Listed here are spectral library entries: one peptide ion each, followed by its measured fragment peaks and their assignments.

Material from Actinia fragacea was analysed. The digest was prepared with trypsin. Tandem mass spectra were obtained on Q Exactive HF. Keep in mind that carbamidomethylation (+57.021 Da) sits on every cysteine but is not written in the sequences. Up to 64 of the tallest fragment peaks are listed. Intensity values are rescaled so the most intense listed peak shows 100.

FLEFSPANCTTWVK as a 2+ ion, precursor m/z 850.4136
* 101.071 -> 7
* 111.652 -> 5
* 117.196 -> 6
* 119.832 -> 5
* 120.081 -> 60 (imm(F))
* 127.038 -> 5
* 129.102 -> 8 (y(1)-H2O)
* 130.086 -> 8 (y(1)-NH3)
* 136.075 -> 6
* 138.474 -> 5
* 147.112 -> 12 (y(1))
* 159.091 -> 9 (imm(W))
* 171.076 -> 6
* 171.545 -> 4
* 175.118 -> 5
* 201.480 -> 4
* 204.219 -> 4
* 210.409 -> 28
* 231.113 -> 9
* 233.164 -> 100 (a(2))
* 235.107 -> 10 (FS internal)
* 243.133 -> 14 (LE internal)
* 246.180 -> 7 (y(2))
* 249.122 -> 9 (EF-CO internal)
* 261.123 -> 8
* 261.159 -> 75 (b(2))
* 277.117 -> 7 (EF internal)
* 328.128 -> 7
* 339.742 -> 5
* 346.138 -> 7
* 360.190 -> 6
* 390.201 -> 42 (b(3))
* 432.212 -> 5
* 432.258 -> 7 (y(3))
* 443.169 -> 6 (PANC internal)
* 470.186 -> 5
* 477.269 -> 6
* 533.307 -> 12 (y(4))
* 538.760 -> 21 (y(9) 2+)
* 546.902 -> 6
* 634.352 -> 5 (y(5))
* 645.263 -> 7 (PANCTT internal)
* 794.380 -> 9 (y(6))
* 831.339 -> 5
* 908.424 -> 11 (y(7))
* 930.412 -> 8
* 979.456 -> 7 (y(8))
* 1076.516 -> 80 (y(9))
* 1163.546 -> 47 (y(10))
* 1310.612 -> 17 (y(11))
* 1311.621 -> 24 (y(11) isotope)
* 1439.655 -> 20 (y(12))
* 1496.105 -> 6
Assignment confidence: almost certain, 99%

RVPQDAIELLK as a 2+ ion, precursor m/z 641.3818
* 101.071 -> 6 (imm(Q))
* 102.055 -> 6 (imm(E))
* 104.053 -> 5
* 110.071 -> 6
* 115.086 -> 5
* 120.081 -> 11
* 129.102 -> 37 (y(1)-H2O)
* 130.065 -> 7
* 130.086 -> 18 (y(1)-NH3)
* 136.076 -> 17
* 141.102 -> 16
* 143.117 -> 5
* 147.113 -> 49 (y(1))
* 159.076 -> 6
* 159.091 -> 57
* 169.097 -> 15
* 173.128 -> 29
* 175.119 -> 10
* 199.180 -> 5
* 201.123 -> 16
* 210.969 -> 9
* 213.086 -> 40
* 215.139 -> 9
* 221.092 -> 7
* 226.154 -> 15
* 240.134 -> 5
* 243.133 -> 6
* 244.165 -> 100
* 260.196 -> 16 (y(2))
* 262.151 -> 7
* 272.175 -> 8
* 334.177 -> 11 (b(6) 2+)
* 371.171 -> 5
* 373.281 -> 6 (y(3))
* 381.155 -> 5
* 383.203 -> 9
* 390.720 -> 7 (b(7) 2+)
* 399.165 -> 73
* 413.218 -> 8
* 430.244 -> 79
* 455.243 -> 5 (b(8) 2+)
* 475.239 -> 5
* 496.218 -> 9
* 513.314 -> 11
* 545.270 -> 16
* 596.315 -> 13 (b(5))
* 615.291 -> 10
* 624.310 -> 8
* 667.350 -> 12 (b(6))
* 672.312 -> 12
* 686.442 -> 5 (y(6))
* 780.436 -> 11 (b(7))
* 786.408 -> 7
* 793.370 -> 15
* 835.378 -> 13
* 909.480 -> 41 (b(8))
* 979.432 -> 11
* 980.441 -> 12
* 981.492 -> 14
* 1000.539 -> 7
* 1022.560 -> 29 (b(9))
* 1080.480 -> 15
* 1107.650 -> 9 (a(10))
* 1135.643 -> 17 (b(10))
Assignment confidence: almost certain, 99%

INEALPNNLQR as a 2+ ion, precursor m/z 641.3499
* 100.011 -> 3
* 101.071 -> 3 (imm(Q))
* 102.055 -> 4 (imm(E))
* 110.071 -> 8
* 129.102 -> 4
* 130.086 -> 4
* 136.075 -> 11
* 147.112 -> 5
* 159.090 -> 4
* 166.762 -> 3
* 169.096 -> 3
* 175.118 -> 13 (y(1))
* 183.112 -> 7
* 201.123 -> 10
* 211.107 -> 7 (b(2)-NH3)
* 217.082 -> 4
* 228.133 -> 15 (b(2))
* 229.118 -> 8
* 244.092 -> 13 (NE internal)
* 303.630 -> 4
* 303.794 -> 3
* 312.153 -> 3
* 315.129 -> 19 (NEA internal)
* 335.314 -> 4
* 340.149 -> 6 (b(3)-NH3)
* 357.175 -> 12 (b(3))
* 371.201 -> 6 (y(6) 2+)
* 383.190 -> 7
* 383.664 -> 4
* 411.186 -> 6 (b(4)-NH3)
* 425.211 -> 6
* 428.212 -> 13 (b(4))
* 553.272 -> 8
* 563.405 -> 4
* 644.343 -> 4 (y(5))
* 661.730 -> 4
* 665.060 -> 4
* 666.351 -> 6
* 724.371 -> 6 (y(6)-NH3)
* 741.397 -> 100 (y(6))
* 795.394 -> 9
* 854.479 -> 16 (y(7))
* 924.436 -> 10
* 925.518 -> 22 (y(8))
* 1021.181 -> 4
* 1053.479 -> 9
* 1054.555 -> 14 (y(9))
* 1079.045 -> 4
* 1168.501 -> 15
Assignment confidence: almost certain, 99%

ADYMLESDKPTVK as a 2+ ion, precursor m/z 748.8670
* 100.931 -> 7
* 101.108 -> 7 (imm(K))
* 101.222 -> 7
* 104.053 -> 9 (imm(M))
* 119.436 -> 6
* 120.080 -> 7
* 129.102 -> 43 (y(1)-H2O)
* 130.086 -> 17 (y(1)-NH3)
* 136.076 -> 100 (imm(Y))
* 147.113 -> 35 (y(1))
* 158.447 -> 6
* 171.113 -> 8
* 175.119 -> 22
* 179.775 -> 7
* 187.071 -> 8 (b(2))
* 202.154 -> 6
* 213.589 -> 7
* 216.096 -> 8
* 217.082 -> 14 (ES internal)
* 217.136 -> 11
* 218.982 -> 7
* 222.934 -> 6
* 229.117 -> 7
* 243.133 -> 8 (LE internal)
* 246.182 -> 10 (y(2))
* 250.327 -> 7
* 270.997 -> 7
* 275.171 -> 12
* 276.156 -> 8
* 277.118 -> 6
* 295.110 -> 10 (YM internal)
* 310.176 -> 6
* 319.423 -> 9
* 350.134 -> 72 (b(3))
* 392.176 -> 7
* 405.176 -> 10
* 426.270 -> 8 (y(4)-H2O)
* 444.280 -> 44 (y(4))
* 452.182 -> 7
* 468.245 -> 12
* 481.174 -> 12 (b(4))
* 486.258 -> 8
* 499.159 -> 8
* 508.783 -> 12 (y(9) 2+)
* 571.344 -> 11
* 572.376 -> 19 (y(5))
* 579.282 -> 7
* 594.259 -> 10 (b(5))
* 655.836 -> 10 (y(11) 2+)
* 726.778 -> 9
* 732.353 -> 10
* 774.434 -> 24 (y(7))
* 801.378 -> 9
* 884.443 -> 8
* 885.465 -> 18 (y(8)-H2O)
* 898.434 -> 79
* 903.477 -> 51 (y(8))
* 1016.560 -> 45 (y(9))
* 1034.426 -> 8
* 1147.601 -> 24 (y(10))
* 1286.624 -> 12
* 1303.473 -> 8
* 1367.575 -> 11
* 1445.308 -> 8
Assignment confidence: almost certain, 99%